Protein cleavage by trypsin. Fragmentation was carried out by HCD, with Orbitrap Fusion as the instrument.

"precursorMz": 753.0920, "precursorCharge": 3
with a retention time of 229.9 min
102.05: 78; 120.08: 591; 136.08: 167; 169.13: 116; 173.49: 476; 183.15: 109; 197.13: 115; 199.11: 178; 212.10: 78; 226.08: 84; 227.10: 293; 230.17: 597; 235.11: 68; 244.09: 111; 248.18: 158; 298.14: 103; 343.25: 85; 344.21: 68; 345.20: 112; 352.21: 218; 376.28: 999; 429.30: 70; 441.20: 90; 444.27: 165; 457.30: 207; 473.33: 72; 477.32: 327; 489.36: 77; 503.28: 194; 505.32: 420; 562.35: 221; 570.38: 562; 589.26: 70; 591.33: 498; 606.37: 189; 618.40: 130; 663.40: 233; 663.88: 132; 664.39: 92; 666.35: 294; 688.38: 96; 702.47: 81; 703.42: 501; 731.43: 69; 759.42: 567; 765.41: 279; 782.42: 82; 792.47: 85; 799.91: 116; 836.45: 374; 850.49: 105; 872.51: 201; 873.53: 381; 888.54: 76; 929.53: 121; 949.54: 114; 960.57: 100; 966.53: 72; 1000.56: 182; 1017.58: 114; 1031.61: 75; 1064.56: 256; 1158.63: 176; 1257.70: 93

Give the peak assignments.
imm. E (102.05); imm. F (120.08); cleaved tag (230.17); internal PEA (298.14); b1 (345.20); y1 (376.28); b2 (444.27); y2 (562.35); b3 (591.33); y3 (663.40); b4 (688.38); a5 (731.43); b5 (759.42); b6 (872.51); y5 (873.53); y6 (960.57); b7 (1000.56); y7 (1031.61); y9 (1257.70)

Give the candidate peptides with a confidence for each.
[+229.1629]-DVFPALQPEASPLTWK[+229.1629]
Est. probability: 99%

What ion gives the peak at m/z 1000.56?
What appears at m/z 1000.56 is b7, namely the first 7 residues (DVFPALQ), charge 1+.